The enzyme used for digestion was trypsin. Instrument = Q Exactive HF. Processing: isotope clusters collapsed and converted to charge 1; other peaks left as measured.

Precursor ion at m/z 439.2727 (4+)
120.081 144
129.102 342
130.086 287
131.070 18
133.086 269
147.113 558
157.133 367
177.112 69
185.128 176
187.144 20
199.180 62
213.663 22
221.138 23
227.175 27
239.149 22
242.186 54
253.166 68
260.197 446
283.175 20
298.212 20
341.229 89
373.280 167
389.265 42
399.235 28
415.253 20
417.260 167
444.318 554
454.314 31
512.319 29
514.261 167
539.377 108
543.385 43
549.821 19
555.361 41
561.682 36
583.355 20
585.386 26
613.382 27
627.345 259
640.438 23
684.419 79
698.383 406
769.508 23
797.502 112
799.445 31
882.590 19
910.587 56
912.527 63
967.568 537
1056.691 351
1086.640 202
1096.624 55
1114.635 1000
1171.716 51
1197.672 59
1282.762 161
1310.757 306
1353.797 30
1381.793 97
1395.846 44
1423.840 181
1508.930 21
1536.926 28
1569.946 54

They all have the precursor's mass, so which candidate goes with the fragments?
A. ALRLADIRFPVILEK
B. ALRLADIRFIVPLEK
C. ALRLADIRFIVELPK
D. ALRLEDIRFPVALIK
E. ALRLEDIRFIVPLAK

D, that is, ALRLEDIRFPVALIK. b and y ions with a match: 6 for A, 6 for B, 6 for C, 20 for D and 15 for E.

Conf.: 99%
Assigned peaks:
- 120.08: immonium F
- 129.10: y1-H2O
- 130.09: y1-NH3
- 147.11: y1
- 157.13: a2
- 185.13: b2
- 187.14: y3^2+
- 199.18: int. LI-CO
- 227.18: int. LI
- 242.19: y2-H2O
- 260.20: y2
- 283.18: b5-H2O^2+
- 298.21: int. ALI
- 341.23: b3
- 373.28: y3
- 399.24: int. RLE
- 417.26: int. IRF
- 444.32: y4
- 454.31: b4
- 512.32: int. LRLE
- 514.26: int. RLED
- 543.39: y5
- 555.36: a5
- 561.68: y14^3+
- 583.36: b5
- 640.44: y6
- 698.38: b6
- 967.57: b8
- 1056.69: y9
- 1086.64: a9
- 1096.62: b9-H2O
- 1114.64: b9
- 1171.72: y10
- 1282.76: a11
- 1310.76: b11
- 1353.80: a12
- 1381.79: b12
- 1395.85: y12-H2O
- 1569.95: y13